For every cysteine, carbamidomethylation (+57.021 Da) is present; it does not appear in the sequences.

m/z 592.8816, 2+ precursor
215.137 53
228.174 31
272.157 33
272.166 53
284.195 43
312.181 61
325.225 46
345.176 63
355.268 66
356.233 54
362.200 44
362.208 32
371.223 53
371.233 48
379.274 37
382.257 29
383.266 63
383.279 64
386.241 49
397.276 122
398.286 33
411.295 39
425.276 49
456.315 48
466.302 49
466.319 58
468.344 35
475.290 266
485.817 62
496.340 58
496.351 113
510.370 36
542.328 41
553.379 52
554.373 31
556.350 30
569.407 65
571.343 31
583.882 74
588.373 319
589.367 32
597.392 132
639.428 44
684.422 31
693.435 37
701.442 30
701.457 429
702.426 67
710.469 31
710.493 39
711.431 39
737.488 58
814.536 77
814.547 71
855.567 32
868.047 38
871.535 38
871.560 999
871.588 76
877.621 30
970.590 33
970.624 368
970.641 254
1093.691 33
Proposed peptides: {"TLVGLLIIQSK": "99%"}
Modified residues: none; Elemental formula: C55H101N13O15; Calculated mass: 1183.7540 Da; Precursor mass error: -4.5 ppm; Share of listed intensity explained: 57%; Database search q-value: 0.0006; Protein match: Helicase ATP-binding domain-containing protein (NEF87_001046, A0ABY6HQD2); Position in protein: 67-77; Species: Candidatus Lokiarchaeum; Measured neutral mass: 1183.749 Da
Ions assigned: b2 at 215.14, internal-GLL at 284.20, y3-NH3 at 345.18, y3 at 362.20, b4 at 371.23, internal-LVGL at 383.27, b5-H2O at 466.30, y4 at 475.29, y9^2 at 485.82, y5-NH3 at 571.34, precursor-H2O^2 at 583.88, y5 at 588.37, b6 at 597.39, y6-NH3 at 684.42, y6 at 701.46, b7 at 710.47, y7 at 814.54, y8 at 871.56, y9 at 970.62

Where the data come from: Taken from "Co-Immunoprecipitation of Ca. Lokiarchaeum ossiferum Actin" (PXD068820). The sample comes from Candidatus Lokiarchaeum ossiferum. Conditions of this sample: material: formaldehyde-crosslinked cell lysate; treatment: IgG beads (control); extract: immunoprecipitation, on-bead digest. Peptides were produced with trypsin as the protease. Spectrometer: timsTOF HT.